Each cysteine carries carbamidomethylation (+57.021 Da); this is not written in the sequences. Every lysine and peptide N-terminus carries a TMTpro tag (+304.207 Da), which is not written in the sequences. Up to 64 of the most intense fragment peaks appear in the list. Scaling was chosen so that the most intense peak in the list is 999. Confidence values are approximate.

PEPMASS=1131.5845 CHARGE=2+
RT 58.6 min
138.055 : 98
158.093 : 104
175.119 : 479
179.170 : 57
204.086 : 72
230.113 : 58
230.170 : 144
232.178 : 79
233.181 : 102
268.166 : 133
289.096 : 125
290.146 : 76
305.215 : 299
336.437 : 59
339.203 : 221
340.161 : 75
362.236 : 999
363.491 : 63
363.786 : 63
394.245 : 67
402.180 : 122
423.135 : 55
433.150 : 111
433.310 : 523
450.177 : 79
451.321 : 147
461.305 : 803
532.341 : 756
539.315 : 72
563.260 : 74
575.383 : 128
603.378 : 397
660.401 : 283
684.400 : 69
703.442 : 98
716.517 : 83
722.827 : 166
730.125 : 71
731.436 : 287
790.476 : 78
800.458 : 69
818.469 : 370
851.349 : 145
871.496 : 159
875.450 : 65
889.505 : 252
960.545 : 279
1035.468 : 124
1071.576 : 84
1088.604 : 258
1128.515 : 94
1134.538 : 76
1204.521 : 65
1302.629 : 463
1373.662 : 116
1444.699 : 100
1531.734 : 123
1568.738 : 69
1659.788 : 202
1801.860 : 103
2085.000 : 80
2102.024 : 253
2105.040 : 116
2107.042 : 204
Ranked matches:
#1 GVAAGASAAPAVAICQLCDR (99%)
Molecular formula: C88[13C]7H161N27[15N]2O30S2 | Theoretical neutral mass: 2261.1581 Da | Cleavages seen: 16 of 19 | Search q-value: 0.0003 | Neutral mass: 2261.154 Da | Order not shown by the fragments: P10-A11, A13-I14, C15-Q16
Peak identities:
158.093 y1-17
175.119 y1
230.113 internal ASA
268.166 internal PAV
289.096 internal CQ
290.146 y2
305.215 intact tag
339.203 internal APAV
362.236 b1
402.180 internal ICQ
433.150 y3-17
433.310 a2
450.177 y3
461.305 b2
532.341 b3
563.260 y4
575.383 a4
603.378 b4
660.401 b5
703.442 a6
731.436 b6
790.476 a7
800.458 b7-18
818.469 b7
851.349 y6
871.496 b8-18
889.505 b8
960.545 b9
1035.468 y8
1134.538 y9
1302.629 y11
1373.662 y12
1444.699 y13
1531.734 y14
1659.788 y16
1801.860 y18

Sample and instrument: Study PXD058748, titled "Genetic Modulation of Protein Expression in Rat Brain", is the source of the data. Material from Rattus norvegicus was analysed. The sample: material: whole brain. Digestion enzyme: trypsin. Run on Orbitrap Fusion, fragmented with HCD.